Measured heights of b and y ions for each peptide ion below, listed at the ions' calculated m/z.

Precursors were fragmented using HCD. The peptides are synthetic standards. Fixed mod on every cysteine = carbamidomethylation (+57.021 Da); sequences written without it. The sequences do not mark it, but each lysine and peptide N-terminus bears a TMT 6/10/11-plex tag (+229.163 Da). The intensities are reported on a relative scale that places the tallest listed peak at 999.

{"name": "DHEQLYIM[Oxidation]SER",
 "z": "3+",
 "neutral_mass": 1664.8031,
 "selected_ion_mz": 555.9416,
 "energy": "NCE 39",
 "peaks": [[175.119, 260, "y1+"], [241.632, 160, "b2++"], [304.162, 40, "y2+"], [306.153, 240, "b3++"], [326.160, 20, "y5++"], [345.197, 180, "b1+"], [370.182, 999, "b4++"], [391.194, 90, "y3+"], [426.724, 210, "b5++"], [482.256, 420, "b2+"], [508.256, 30, "b6++"], [538.229, 150, "y4+"], [611.299, 370, "b3+"], [651.313, 130, "y5+"], [739.357, 170, "b4+"], [814.376, 90, "y6+"], [852.441, 50, "b5+"], [927.460, 30, "y7+"], [1015.505, 20, "b6+"]]}

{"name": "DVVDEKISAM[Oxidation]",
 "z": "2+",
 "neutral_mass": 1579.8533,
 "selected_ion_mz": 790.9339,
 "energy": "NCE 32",
 "peaks": [[166.053, 90, "y1+"], [237.090, 40, "y2+"], [324.122, 30, "y3+"], [345.197, 769, "b1+"], [437.206, 20, "y4+"], [444.266, 529, "b2+"], [543.334, 340, "b3+"], [572.834, 839, "b6++"], [629.376, 979, "b7++"], [658.361, 999, "b4+"], [672.892, 879, "b8++"], [708.411, 779, "b9++"], [787.404, 220, "b5+"], [794.464, 60, "y5+"], [923.507, 120, "y6+"], [1038.534, 60, "y7+"], [1137.602, 50, "y8+"], [1144.661, 40, "b6+"], [1236.671, 60, "y9+"], [1257.745, 40, "b7+"]]}

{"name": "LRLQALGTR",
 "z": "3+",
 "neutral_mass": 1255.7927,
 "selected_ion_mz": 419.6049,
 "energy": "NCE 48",
 "peaks": [[175.119, 999, "y1+"], [250.181, 290, "b2++"], [276.167, 90, "y2+"], [306.723, 50, "b3++"], [333.188, 480, "y3+"], [343.254, 689, "b1+"], [370.753, 300, "b4++"], [406.271, 100, "b5++"], [446.272, 250, "y4+"], [462.813, 20, "b6++"], [491.324, 30, "b7++"], [499.355, 20, "b2+"], [517.309, 220, "y5+"], [612.439, 140, "b3+"], [645.368, 110, "y6+"], [740.498, 50, "b4+"], [758.452, 90, "y7+"], [811.535, 20, "b5+"]]}

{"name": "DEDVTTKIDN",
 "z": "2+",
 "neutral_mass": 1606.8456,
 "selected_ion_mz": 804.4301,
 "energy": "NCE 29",
 "peaks": [[345.197, 210, "b1+"], [474.240, 110, "b2+"], [589.267, 450, "b3+"], [624.348, 310, "b7++"], [680.890, 210, "b8++"], [688.335, 100, "b4+"], [718.430, 40, "y4+"], [738.403, 999, "b9++"], [789.383, 60, "b5+"], [819.477, 40, "y5+"], [890.430, 30, "b6+"], [920.525, 50, "y6+"], [1019.593, 80, "y7+"], [1134.620, 20, "y8+"], [1263.663, 20, "y9+"]]}

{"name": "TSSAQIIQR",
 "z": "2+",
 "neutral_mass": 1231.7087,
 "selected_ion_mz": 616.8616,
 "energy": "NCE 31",
 "peaks": [[175.119, 829, "y1+"], [303.178, 90, "y2+"], [331.218, 280, "b1+"], [418.250, 90, "b2+"], [505.282, 100, "b3+"], [576.319, 150, "b4+"], [657.404, 50, "y5+"], [704.378, 999, "b5+"], [728.441, 90, "y6+"], [815.473, 200, "y7+"], [817.462, 949, "b6+"], [902.505, 509, "y8+"], [930.546, 579, "b7+"], [1058.604, 340, "b8+"]]}

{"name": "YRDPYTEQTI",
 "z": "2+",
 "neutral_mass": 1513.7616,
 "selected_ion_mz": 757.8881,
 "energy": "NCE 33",
 "peaks": [[132.102, 70, "y1+"], [233.150, 220, "y2+"], [361.208, 60, "y3+"], [393.234, 40, "b1+"], [462.742, 70, "b5++"], [513.266, 100, "b6++"], [549.335, 50, "b2+"], [577.788, 410, "b7++"], [591.298, 20, "y5+"], [641.817, 999, "b8++"], [664.362, 639, "b3+"], [692.341, 699, "b9++"], [851.415, 200, "y7+"], [924.478, 70, "b5+"], [1025.525, 50, "b6+"], [1122.543, 30, "y9+"], [1154.568, 200, "b7+"], [1282.627, 130, "b8+"]]}

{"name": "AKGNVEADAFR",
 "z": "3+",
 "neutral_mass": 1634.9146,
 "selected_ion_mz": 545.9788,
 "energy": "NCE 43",
 "peaks": [[175.119, 689, "y1+"], [301.207, 140, "b1+"], [322.187, 70, "y2+"], [329.736, 50, "b2++"], [358.247, 50, "b3++"], [393.224, 989, "y3+"], [415.268, 350, "b4++"], [464.803, 240, "b5++"], [508.251, 50, "y4+"], [529.324, 400, "b6++"], [564.843, 110, "b7++"], [579.289, 190, "y5+"], [622.356, 999, "b8++"], [657.875, 100, "b9++"], [668.365, 80, "y10++"], [708.331, 70, "y6+"], [731.409, 50, "b10++"], [807.400, 50, "y7+"], [921.442, 40, "y8+"], [978.464, 70, "y9+"]]}

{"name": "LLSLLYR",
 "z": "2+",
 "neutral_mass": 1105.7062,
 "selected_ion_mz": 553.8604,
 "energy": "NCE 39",
 "peaks": [[175.119, 999, "y1+"], [338.182, 120, "y2+"], [343.254, 480, "b1+"], [451.266, 70, "y3+"], [456.338, 260, "b2+"], [543.370, 809, "b3+"], [564.350, 90, "y4+"], [651.382, 230, "y5+"], [656.454, 959, "b4+"], [764.466, 330, "y6+"], [769.539, 679, "b5+"], [932.602, 150, "b6+"]]}

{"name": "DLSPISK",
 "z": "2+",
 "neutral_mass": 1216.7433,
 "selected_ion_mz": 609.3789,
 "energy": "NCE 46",
 "peaks": [[345.197, 999, "b1+"], [376.276, 190, "y1+"], [458.281, 320, "b2+"], [463.308, 370, "y2+"], [545.313, 350, "b3+"], [576.392, 60, "y3+"], [642.366, 50, "b4+"], [673.445, 300, "y4+"], [755.450, 60, "b5+"], [760.477, 90, "y5+"], [842.482, 20, "b6+"], [873.561, 50, "y6+"]]}

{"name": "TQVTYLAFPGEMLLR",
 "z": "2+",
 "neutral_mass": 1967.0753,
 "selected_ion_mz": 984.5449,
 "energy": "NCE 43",
 "peaks": [[175.119, 719, "y1+"], [288.203, 80, "y2+"], [331.218, 729, "b1+"], [401.287, 80, "y3+"], [459.276, 999, "b2+"], [532.328, 340, "y4+"], [558.345, 390, "b3+"], [659.393, 579, "b4+"], [755.410, 50, "y13++"], [815.444, 330, "y7+"], [822.456, 519, "b5+"], [935.540, 400, "b6+"], [1006.577, 390, "b7+"], [1033.550, 200, "y9+"], [1146.634, 170, "y10+"], [1153.646, 90, "b8+"], [1309.697, 120, "y11+"], [1410.745, 170, "y12+"]]}

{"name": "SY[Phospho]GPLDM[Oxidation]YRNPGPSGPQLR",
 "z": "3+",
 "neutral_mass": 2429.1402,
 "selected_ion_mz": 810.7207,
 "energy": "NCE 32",
 "peaks": [[175.119, 480, "y1+"], [288.203, 50, "y2+"], [317.202, 120, "b1+"], [377.714, 70, "y7++"], [454.751, 240, "y9++"], [513.314, 110, "y4+"], [560.232, 80, "b2+"], [570.336, 110, "y5+"], [589.823, 100, "y11++"], [617.253, 120, "b3+"], [671.355, 270, "y12++"], [704.812, 190, "b9++"], [744.872, 999, "y13++"], [754.421, 200, "y7+"], [761.834, 430, "b10++"], [802.386, 130, "y14++"], [810.360, 190, "b11++"], [827.390, 240, "b5+"], [838.871, 100, "b12++"], [907.454, 70, "y16++"], [908.495, 719, "y9+"], [942.417, 899, "b6+"], [959.424, 90, "b15++"], [1022.538, 200, "y10+"], [1071.979, 60, "b17++"], [1128.521, 100, "b18++"]]}